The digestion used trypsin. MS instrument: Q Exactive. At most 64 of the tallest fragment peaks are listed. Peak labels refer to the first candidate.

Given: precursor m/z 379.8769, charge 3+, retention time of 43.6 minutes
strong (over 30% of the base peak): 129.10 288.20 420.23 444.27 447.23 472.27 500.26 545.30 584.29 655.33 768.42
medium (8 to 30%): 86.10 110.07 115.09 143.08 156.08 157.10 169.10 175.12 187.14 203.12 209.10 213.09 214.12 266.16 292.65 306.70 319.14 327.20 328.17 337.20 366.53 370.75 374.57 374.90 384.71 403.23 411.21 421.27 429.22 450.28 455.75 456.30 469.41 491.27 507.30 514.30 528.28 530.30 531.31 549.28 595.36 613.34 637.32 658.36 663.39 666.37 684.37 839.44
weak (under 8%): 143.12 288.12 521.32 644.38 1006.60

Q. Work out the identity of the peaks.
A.
* 86.10 = imm L/I
* 110.07 = imm H
* 115.09 = AA-28 internal
* 129.10 = a2
* 143.08 = AA internal
* 156.08 = y1
* 157.10 = b2
* 209.10 = AH internal
* 214.12 = AAA internal
* 266.16 = HK internal
* 292.65 = y4^2
* 319.14 = y2
* 327.20 = AAAL internal
* 328.17 = y5^2
* 337.20 = AHK internal
* 384.71 = y6^2
* 420.23 = y7^2
* 429.22 = y3-18
* 447.23 = y3
* 450.28 = LAHK internal
* 455.75 = y8^2
* 491.27 = y9^2
* 500.26 = AHKY internal
* 584.29 = y4
* 655.33 = y5
* 768.42 = y6
* 839.44 = y7

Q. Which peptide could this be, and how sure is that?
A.
#1 GVAAALAHKYH 99%

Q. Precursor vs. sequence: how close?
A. m/z calculated: 379.8770. Resulting error: -0.2 ppm.

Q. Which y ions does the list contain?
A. y1, y2, y3, y4, y5, y6, y7, y8 and y9.

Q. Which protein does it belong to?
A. Beta-globin (Hbb-bs, A8DUK4), residues 137 to 147 (shared; other genes: 1).